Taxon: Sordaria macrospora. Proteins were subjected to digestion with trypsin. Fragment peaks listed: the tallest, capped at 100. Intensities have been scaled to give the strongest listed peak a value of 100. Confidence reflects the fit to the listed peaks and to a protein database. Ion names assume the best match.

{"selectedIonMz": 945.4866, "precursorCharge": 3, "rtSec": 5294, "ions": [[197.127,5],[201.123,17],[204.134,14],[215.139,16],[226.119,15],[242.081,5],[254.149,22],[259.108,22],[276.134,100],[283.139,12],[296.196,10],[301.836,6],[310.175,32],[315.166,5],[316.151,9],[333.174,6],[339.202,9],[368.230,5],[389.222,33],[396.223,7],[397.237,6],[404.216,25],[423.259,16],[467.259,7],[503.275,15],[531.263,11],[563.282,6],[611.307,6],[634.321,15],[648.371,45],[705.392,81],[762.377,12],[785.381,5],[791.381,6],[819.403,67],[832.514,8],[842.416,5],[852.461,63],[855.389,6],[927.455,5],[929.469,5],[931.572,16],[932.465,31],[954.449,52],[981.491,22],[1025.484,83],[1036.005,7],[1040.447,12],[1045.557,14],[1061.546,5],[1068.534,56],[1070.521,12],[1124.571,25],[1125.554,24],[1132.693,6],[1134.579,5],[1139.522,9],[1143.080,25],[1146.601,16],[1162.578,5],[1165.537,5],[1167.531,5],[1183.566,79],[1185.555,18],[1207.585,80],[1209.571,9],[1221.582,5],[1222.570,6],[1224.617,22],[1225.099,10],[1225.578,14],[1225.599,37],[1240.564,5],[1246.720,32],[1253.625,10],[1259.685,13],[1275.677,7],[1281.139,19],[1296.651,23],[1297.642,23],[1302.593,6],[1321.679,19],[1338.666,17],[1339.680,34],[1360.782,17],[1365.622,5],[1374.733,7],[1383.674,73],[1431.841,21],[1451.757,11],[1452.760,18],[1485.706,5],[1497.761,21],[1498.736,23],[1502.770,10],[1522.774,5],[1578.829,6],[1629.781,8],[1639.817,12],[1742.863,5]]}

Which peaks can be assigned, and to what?
310.175 y(2), 423.259 y(3), 648.371 y(5), 705.392 y(6), 852.461 y(7), 981.491 y(8), 1068.534 y(9), 1183.566 y(10), 1296.651 y(11), 1383.674 y(12), 855.389 b(7), 954.449 b(8), 1025.484 b(9), 1225.599 b(11), 1451.757 b(13), 1165.537 y(10)-H2O, 791.381 b(7)-CH4SO, 1207.585 b(11)-H2O, 197.127 int(TL-H2O), 201.123 int(VT), 215.139 int(TL), 226.119 int(PQ), 283.139 int(GPQ), 316.151 int(SLD), 339.202 int(PQL), 396.223 int(GPQL), 1452.760 b(13) M+1

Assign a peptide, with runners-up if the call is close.
AYM[Oxidation]RPYGVAVTLISLDSEFGPQLYK (firm)
Apparently also in the isolation window: FQLYTLTSDQHQDLTILGQMVAEGK (3+, m/z 946.15): 204.134 y(2), 276.134 b(2), 333.174 y(3), 404.216 y(4), 634.321 y(6), 762.377 y(7), 819.403 y(8), 1374.733 y(13)